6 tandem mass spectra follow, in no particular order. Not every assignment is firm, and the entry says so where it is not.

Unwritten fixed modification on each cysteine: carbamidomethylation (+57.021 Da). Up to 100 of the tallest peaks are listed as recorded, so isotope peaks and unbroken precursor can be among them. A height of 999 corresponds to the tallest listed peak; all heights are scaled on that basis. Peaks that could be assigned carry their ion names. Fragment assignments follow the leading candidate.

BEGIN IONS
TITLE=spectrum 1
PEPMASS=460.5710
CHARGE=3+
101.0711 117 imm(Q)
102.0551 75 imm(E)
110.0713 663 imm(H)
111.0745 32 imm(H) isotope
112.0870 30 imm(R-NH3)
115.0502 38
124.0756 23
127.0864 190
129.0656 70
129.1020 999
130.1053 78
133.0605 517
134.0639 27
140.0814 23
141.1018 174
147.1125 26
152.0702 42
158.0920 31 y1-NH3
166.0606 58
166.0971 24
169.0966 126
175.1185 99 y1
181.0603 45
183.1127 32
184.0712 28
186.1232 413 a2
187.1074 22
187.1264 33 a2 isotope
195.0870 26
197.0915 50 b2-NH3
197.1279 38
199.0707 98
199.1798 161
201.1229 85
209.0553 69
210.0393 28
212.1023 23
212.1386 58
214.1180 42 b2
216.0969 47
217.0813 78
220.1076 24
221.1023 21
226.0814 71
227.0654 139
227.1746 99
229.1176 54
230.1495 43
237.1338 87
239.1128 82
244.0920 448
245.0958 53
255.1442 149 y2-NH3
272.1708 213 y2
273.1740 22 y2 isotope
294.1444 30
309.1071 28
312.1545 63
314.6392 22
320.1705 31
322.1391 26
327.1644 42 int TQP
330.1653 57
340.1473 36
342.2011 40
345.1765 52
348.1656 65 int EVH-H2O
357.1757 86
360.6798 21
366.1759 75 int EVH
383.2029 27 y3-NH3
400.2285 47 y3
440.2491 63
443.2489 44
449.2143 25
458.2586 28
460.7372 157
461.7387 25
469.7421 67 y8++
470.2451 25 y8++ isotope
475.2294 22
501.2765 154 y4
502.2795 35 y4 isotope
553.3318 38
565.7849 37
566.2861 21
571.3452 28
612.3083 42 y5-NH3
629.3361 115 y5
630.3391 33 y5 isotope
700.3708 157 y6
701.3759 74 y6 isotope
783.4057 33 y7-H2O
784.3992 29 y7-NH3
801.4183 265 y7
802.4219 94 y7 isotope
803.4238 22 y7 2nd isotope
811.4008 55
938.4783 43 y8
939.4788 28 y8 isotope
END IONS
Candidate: NVEVHTAQTQPR, 0.99
Formula: C57H94N20O20
Bond coverage: 9 of 11
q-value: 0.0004

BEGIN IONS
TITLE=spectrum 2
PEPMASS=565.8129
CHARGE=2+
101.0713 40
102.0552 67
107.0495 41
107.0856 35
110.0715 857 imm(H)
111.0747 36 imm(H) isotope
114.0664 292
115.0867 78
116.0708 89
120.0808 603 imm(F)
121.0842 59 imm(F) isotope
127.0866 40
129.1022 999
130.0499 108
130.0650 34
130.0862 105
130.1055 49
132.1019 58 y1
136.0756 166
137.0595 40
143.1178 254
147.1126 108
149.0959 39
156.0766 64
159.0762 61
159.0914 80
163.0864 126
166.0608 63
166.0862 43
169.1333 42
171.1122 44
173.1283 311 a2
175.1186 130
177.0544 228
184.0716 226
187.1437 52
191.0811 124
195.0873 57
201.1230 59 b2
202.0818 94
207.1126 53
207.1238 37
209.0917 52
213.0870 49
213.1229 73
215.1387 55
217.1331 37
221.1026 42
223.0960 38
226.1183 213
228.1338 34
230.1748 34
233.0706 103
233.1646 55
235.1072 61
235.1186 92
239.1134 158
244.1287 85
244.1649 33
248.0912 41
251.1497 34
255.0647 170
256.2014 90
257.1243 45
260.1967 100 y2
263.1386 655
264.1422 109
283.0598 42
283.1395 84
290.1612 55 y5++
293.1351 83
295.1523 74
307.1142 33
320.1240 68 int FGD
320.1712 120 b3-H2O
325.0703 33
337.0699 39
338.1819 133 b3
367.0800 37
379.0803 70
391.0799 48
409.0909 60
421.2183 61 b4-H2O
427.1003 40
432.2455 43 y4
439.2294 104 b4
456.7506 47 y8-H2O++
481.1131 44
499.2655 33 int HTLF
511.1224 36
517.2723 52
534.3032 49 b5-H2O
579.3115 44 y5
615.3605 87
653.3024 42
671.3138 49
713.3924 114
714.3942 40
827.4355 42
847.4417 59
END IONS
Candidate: SIHTLFGDKL, 0.40; alternatively SLHTLFGDKL, 0.40
I/L variants: identical fragment masses.

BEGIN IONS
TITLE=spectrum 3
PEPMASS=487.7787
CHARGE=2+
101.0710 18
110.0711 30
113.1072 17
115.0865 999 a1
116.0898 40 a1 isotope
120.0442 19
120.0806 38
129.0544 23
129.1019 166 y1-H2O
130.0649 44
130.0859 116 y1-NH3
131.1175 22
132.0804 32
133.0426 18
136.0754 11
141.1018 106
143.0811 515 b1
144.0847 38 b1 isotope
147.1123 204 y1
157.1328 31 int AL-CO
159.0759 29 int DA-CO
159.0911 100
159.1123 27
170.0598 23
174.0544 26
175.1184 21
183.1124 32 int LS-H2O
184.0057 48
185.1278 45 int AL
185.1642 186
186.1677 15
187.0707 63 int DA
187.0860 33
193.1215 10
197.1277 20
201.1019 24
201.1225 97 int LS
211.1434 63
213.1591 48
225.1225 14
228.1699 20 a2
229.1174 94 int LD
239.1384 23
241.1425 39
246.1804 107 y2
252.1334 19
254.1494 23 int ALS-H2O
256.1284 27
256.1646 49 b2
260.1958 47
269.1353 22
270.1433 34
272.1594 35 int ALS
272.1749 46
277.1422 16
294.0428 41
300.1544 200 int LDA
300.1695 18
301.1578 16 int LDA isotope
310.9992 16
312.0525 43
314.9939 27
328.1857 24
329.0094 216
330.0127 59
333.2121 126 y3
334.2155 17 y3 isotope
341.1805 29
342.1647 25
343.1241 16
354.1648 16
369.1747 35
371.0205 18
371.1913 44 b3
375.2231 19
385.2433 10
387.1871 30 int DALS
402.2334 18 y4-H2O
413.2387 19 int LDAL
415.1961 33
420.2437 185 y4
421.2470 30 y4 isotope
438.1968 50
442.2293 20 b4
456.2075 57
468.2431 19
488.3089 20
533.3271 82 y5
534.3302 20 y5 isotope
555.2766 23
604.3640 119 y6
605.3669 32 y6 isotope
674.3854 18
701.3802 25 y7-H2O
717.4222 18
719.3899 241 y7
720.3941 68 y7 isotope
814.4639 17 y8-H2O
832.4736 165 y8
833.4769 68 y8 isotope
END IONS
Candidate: [Carbamyl]-VLDALSSVK, 0.85
Formula: C42H75N11O15
Bond coverage: 8 of 8
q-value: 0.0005
Protein match: Carbonic anhydrase 1 (Ca1, B0BNN3)

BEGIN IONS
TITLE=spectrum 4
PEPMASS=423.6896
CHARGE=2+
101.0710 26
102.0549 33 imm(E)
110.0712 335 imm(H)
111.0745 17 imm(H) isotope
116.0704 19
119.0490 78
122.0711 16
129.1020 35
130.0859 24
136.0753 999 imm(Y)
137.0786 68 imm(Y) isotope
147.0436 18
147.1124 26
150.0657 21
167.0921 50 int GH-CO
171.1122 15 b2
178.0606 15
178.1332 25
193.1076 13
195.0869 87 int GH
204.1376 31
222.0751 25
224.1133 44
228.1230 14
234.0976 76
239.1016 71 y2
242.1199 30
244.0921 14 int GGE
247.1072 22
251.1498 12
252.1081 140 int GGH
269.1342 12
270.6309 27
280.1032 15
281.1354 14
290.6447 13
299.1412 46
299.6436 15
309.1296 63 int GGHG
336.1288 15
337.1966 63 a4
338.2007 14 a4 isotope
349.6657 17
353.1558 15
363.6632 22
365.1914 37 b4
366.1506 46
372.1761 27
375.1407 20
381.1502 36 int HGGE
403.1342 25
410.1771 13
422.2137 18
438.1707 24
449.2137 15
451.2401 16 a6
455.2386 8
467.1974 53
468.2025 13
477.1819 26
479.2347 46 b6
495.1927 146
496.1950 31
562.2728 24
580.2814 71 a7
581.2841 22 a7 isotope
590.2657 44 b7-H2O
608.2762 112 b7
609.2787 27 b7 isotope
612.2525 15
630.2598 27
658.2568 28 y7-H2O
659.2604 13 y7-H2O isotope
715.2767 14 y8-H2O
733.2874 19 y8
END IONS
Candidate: IGGHGGEYG, 0.70

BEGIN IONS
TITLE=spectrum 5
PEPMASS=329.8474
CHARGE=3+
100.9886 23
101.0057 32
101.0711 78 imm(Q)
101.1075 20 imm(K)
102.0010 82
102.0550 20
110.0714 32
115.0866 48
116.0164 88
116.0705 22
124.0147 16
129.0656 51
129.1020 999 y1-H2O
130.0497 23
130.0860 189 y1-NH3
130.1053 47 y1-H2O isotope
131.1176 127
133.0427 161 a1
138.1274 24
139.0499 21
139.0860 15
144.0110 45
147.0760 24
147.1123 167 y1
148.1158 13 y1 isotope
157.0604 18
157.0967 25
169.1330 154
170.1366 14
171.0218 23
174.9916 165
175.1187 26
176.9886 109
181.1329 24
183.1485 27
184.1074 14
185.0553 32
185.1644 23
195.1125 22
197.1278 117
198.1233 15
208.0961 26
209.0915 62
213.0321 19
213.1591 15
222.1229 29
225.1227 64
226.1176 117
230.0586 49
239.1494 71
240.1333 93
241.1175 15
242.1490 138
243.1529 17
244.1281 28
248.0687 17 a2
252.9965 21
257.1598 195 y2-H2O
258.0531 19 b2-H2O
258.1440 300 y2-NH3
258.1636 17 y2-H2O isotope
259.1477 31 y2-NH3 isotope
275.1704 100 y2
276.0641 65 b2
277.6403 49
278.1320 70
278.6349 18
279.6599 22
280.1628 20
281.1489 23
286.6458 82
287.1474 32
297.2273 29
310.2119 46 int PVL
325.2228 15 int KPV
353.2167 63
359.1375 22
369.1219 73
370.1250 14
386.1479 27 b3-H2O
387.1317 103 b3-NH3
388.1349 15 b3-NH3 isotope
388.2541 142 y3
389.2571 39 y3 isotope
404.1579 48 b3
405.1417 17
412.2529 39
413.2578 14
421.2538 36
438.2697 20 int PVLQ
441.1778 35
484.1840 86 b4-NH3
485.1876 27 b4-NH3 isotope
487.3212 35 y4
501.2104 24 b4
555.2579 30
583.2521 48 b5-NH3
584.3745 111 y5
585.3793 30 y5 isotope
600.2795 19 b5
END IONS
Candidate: CDKPVLQK, 0.99
Formula: C42H74N12O13S
Bond coverage: 6 of 7
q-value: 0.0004
Protein match: Albumin (Alb, P02770)

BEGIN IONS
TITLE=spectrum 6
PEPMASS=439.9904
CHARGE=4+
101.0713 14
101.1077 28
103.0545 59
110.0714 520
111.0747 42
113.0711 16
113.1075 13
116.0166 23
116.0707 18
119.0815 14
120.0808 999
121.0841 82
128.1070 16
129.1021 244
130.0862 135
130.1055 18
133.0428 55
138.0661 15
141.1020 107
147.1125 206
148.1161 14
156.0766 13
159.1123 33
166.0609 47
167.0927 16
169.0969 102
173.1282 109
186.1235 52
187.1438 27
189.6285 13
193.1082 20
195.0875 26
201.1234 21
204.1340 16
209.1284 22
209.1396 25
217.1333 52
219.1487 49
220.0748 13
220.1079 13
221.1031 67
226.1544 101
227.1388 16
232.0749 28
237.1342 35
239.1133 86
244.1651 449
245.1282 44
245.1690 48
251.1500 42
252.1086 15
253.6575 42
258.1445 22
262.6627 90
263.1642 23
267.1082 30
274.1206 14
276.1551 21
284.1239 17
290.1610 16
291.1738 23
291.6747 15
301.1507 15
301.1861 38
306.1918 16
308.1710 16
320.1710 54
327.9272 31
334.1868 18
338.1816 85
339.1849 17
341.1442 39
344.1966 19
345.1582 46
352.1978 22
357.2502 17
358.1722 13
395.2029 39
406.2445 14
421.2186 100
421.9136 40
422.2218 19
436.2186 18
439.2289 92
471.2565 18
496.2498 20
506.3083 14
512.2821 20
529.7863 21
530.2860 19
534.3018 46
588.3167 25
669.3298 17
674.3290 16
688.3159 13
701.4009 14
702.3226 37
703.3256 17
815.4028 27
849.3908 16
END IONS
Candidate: none found

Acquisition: Sample source (organism): Rattus norvegicus. Digest: trypsin.